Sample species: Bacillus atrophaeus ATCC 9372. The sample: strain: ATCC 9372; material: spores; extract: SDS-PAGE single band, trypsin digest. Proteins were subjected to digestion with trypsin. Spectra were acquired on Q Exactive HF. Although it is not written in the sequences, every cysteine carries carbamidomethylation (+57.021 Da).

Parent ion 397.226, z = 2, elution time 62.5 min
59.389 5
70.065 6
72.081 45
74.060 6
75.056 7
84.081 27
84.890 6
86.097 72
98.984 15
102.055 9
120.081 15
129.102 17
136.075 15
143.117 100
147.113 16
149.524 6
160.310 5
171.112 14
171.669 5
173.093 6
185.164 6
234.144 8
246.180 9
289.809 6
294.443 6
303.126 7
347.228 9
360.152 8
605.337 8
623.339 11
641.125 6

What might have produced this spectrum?
GIEFTVK, probability 90%

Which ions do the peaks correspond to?
147.113 y(1)
246.180 y(2)
347.228 y(3)
623.339 y(5)
171.112 b(2)
129.102 y(1)-H2O
143.117 a(2)
72.081 imm. V
74.060 imm. T
84.081 imm. K-NH3
86.097 imm. L/I
102.055 imm. E
120.081 imm. F

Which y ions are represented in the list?
y1, y2, y3 and y5.

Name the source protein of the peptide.
Mechanosensitive ion channel (BATR1942_01580, A0ABM5LTU5), residues 231 to 237.

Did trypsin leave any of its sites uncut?
Missed sites: 0.

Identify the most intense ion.
m/z 143.117 corresponds to a(2), i.e. the first 2 residues (GI), charge 1+, minus CO.